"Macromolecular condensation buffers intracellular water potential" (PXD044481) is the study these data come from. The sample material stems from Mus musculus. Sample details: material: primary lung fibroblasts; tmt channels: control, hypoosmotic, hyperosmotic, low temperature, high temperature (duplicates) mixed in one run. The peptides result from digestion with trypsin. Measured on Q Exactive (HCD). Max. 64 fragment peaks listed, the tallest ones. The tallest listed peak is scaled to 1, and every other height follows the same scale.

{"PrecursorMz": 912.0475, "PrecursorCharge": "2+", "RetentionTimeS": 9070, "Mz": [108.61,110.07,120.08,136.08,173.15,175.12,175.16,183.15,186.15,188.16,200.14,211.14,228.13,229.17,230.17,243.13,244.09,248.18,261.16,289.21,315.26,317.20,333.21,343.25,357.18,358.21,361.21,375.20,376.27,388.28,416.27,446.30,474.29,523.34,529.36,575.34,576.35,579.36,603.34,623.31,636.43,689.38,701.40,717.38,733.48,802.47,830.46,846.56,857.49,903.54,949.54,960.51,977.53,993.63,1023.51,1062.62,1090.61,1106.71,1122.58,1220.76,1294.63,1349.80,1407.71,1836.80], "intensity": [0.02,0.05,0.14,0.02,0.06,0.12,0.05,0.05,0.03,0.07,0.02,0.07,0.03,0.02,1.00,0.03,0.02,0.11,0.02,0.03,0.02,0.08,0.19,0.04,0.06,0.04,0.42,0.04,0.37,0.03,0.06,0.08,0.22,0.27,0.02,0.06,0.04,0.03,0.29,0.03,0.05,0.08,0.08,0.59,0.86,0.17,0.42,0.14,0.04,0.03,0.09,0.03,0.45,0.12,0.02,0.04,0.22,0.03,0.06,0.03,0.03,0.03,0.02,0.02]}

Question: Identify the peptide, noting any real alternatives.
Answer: (tmt)-MLENIFLPLFK(tmt) (0.99)

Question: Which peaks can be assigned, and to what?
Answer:
* 230.17 = whole tag
* 733.48 = y(4)
* 717.38 = b(4)
* 977.53 = b(6)
* 361.21 = b(1)
* 830.46 = b(5)
* 376.27 = y(1)
* 603.34 = b(3)
* 523.34 = y(2)
* 474.29 = b(2)
* 1090.61 = b(7)
* 333.21 = a(1)
* 802.47 = a(5)
* 120.08 = immonium F
* 846.56 = y(5)
* 993.63 = y(6)
* 949.54 = a(6)
* 689.38 = a(4)
* 446.30 = a(2)
* 211.14 = int. LP
* 575.34 = a(3)
* 357.18 = int. LEN
* 183.15 = int. LP-CO
* 636.43 = y(3)
* 1062.62 = a(7)
* 375.20 = int. NIF
* 358.21 = int. FLP
* 1106.71 = y(7)
* 903.54 = precursor-NH3^2
* 1220.76 = y(8)
* 960.51 = b(6)-NH3
* 228.13 = int. NI
* 243.13 = int. LE
* 1349.80 = y(9)
* 244.09 = int. EN
* 261.16 = int. IF
* 200.14 = int. NI-CO
Likely co-fragmented peptide: (tmt)-SVLGDVGITEVFSDR, charge 2, m/z 911.99; its peaks: y(1) 175.12, b(2) 416.27, b(3) 529.36, y(5) 623.31, b(5) 701.40, b(7) 857.49, y(9) 1023.51, y(10) 1122.58, y(12) 1294.63, y(13) 1407.71